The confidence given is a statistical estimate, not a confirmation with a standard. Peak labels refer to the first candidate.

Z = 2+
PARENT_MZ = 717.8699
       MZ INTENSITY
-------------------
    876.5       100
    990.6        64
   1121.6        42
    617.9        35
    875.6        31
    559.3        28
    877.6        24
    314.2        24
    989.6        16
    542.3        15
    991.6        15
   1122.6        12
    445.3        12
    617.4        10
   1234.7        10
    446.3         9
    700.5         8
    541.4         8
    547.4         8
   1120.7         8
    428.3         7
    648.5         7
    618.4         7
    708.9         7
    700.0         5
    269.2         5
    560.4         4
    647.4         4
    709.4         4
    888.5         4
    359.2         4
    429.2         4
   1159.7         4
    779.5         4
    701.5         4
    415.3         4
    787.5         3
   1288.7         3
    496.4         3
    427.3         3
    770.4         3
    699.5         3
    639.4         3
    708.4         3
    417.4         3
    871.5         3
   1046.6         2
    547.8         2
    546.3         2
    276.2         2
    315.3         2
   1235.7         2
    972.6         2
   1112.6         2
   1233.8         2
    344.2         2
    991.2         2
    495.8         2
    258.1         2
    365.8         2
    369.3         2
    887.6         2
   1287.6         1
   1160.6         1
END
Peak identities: 276.2 [y2], 446.3 [y4], 547.4 [y5], 648.5 [y6], 779.5 [y7], 876.5 [y8], 990.6 [y9], 1121.6 [y10], 1234.7 [y11], 617.9 [y11^2+], 314.2 [b3], 445.3 [b4], 559.3 [b5], 787.5 [b7], 888.5 [b8], 989.6 [b9], 1046.6 [b10], 1159.7 [b11], 1288.7 [b12], 427.3 [b4-H2O], 541.4 [b5-H2O], 542.3 [b5-NH3], 639.4 [b6-NH3], 770.4 [b7-NH3], 871.5 [b8-NH3], 417.4 [a4], 708.9 [parent-H2O^2+], 560.4 [b5 iso1], 877.6 [y8 iso1], 1122.6 [y10 iso1], 1160.6 [b11 iso1], 1235.7 [y11 iso1]
Best candidate: SLIMNPMTTGLQ[Deamidated]K
Posterior probability: 0.99
Modified residues: deamidation on Q12; Chemical formula: C61H107N15O20S2; Calculated monoisotopic mass: 1433.7258 Da; Share of listed intensity explained: 75%; Bond coverage: 11 of 12; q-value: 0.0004; Neutral mass: 1433.725 Da; Order not shown by the fragments: S1-L2

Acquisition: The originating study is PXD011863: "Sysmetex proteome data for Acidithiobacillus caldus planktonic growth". The sample was taken from Acidithiobacillus caldus. The protein sample was treated with trypsin for digestion. Measurements were performed with LTQ Orbitrap Elite as the instrument. Fragment m/z values are accurate only to about 0.5.